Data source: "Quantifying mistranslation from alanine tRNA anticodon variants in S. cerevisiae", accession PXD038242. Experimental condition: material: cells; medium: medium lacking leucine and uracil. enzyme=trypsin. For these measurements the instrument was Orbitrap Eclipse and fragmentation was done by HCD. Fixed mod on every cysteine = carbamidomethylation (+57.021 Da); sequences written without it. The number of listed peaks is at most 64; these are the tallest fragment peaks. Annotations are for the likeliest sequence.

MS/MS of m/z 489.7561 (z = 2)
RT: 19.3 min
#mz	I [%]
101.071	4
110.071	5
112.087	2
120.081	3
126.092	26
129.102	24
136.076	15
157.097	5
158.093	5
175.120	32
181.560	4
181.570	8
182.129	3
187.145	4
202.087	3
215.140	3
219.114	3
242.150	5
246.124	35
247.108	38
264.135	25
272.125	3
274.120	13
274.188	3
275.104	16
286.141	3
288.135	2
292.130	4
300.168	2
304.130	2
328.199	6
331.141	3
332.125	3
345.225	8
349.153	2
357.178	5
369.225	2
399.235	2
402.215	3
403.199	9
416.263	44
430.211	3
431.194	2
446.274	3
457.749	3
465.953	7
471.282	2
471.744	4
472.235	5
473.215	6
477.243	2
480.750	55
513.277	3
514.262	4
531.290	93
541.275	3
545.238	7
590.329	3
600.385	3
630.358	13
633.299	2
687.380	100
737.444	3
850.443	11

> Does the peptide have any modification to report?
Yes, as follows: acetylation on K7.

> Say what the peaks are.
{"y1 +R": 175.120, "y2 +K(+42.01)": 345.225, "y3 +A": 416.263, "y4 +D": 531.290, "y5 +V": 630.358, "y6 +G": 687.380, "y7 +Y": 850.443, "b2 +QY": 292.130, "b3 +G": 349.153, "y1-NH3": 158.093, "y2-NH3": 328.199, "y3-NH3": 399.235, "y4-H2O": 513.277, "y4-NH3": 514.262, "b2-H2O": 274.120, "b2-NH3": 275.104, "b3-H2O": 331.141, "b3-NH3": 332.125, "b4-H2O": 430.211, "b4-NH3": 431.194, "b5-H2O": 545.238, "a1": 101.071, "a2": 264.135, "prec-H2O^2+": 480.750, "int(GV-CO)": 129.102, "int(GV)": 157.097, "int(AK(+42.01))": 242.150, "int(GVD)": 272.125, "int(VDA)": 286.141, "int(DAK(+42.01))": 357.178, "imm R-NH3": 112.087, "imm K(ac)-NH3": 126.092, "imm Y": 136.076}

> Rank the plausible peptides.
QYGVDAK(+42.01)R
Confidence: confident, 99%
Alternative assignments: none close